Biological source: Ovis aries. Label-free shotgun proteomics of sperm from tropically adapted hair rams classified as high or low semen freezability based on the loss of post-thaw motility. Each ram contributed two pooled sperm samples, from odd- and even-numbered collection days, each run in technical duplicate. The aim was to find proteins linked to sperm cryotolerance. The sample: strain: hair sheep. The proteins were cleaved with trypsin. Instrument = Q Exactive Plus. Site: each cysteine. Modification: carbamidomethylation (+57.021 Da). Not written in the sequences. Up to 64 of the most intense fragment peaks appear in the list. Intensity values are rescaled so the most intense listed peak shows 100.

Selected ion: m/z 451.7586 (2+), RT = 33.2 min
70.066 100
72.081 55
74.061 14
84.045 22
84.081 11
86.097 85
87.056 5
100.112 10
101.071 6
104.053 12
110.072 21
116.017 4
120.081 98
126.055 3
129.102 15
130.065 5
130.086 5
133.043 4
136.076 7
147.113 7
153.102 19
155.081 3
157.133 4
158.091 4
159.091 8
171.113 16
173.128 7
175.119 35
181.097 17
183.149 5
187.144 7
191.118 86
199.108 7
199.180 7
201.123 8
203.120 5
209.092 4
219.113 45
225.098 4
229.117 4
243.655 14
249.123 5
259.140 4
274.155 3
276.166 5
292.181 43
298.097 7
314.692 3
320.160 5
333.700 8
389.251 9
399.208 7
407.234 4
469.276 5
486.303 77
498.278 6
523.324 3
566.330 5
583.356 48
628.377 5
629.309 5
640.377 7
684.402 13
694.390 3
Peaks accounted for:
Imm-P	70.066
Imm-T	74.061
Imm-L/I	86.097
Imm-F	120.081
y1-NH3	158.091
internal TP-CO	171.113
y1	175.119
internal TP-H2O	181.097
a2	191.118
internal TP	199.108
b2	219.113
y4++	243.655
internal FT	249.123
y2-NH3	259.140
y2	276.166
y5++	292.181
b3	320.160
y6-H2O++	333.700
y3	389.251
y7-H2O++	407.234
y4-NH3	469.276
y4	486.303
y5-NH3	566.330
y5	583.356
y6	684.402
Peptide candidates:
1. AFTPPLTR (firm, 99%)
Modifications: none | Chemical formula: C42H67N11O11 | Calculated mass: 901.5022 Da | Cleavages seen: 6 of 7 | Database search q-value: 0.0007